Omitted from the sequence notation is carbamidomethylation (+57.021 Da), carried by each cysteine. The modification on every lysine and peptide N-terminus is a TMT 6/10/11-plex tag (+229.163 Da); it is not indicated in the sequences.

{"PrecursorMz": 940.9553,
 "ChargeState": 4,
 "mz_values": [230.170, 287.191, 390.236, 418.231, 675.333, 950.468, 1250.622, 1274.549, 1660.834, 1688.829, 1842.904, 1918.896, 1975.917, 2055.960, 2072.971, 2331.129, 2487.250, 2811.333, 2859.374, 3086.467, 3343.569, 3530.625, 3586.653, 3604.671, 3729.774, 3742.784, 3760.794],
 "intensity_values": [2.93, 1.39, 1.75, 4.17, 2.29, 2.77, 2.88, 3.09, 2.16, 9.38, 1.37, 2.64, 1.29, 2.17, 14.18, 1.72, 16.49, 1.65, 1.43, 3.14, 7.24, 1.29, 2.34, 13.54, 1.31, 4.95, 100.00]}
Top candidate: GMP[Oxidation]GSP[Oxidation]GGP[Oxidation]GSDGKPGPP[Oxidation]GSQGESGRP[Oxidation]GPP[Oxidation]GPSGPR (0.25)
Assigned peaks: 230.17 is cleaved tag; 287.19 is b1+; 390.24 is a2+; 418.23 is b2+; 675.33 is b5+; 950.47 is y10+; 1250.62 is y13+; 1274.55 is b12+; 1660.83 is a14+; 1688.83 is b14+; 1842.90 is b16+; 1918.90 is y20+; 1975.92 is y21+; 2055.96 is y22-NH3+; 2072.97 is y22+; 2487.25 is y24+; 2811.33 is b26+; 2859.37 is y28+; 3086.47 is y31+; 3343.57 is y34+; 3586.65 is b35+; 3760.79 is precursor+

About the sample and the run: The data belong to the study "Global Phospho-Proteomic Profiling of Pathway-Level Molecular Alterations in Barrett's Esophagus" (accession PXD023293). Organism of origin: Homo sapiens. Conditions of this sample: material: esophageal biopsy; multiplexed: Barrett's esophagus, paired adjacent normal and non-Barrett's control biopsies. The enzyme used for digestion was trypsin. The instrument used was Q Exactive HF-X. Fragment m/z values are singly charged equivalents where a charge could be assigned, and as recorded otherwise.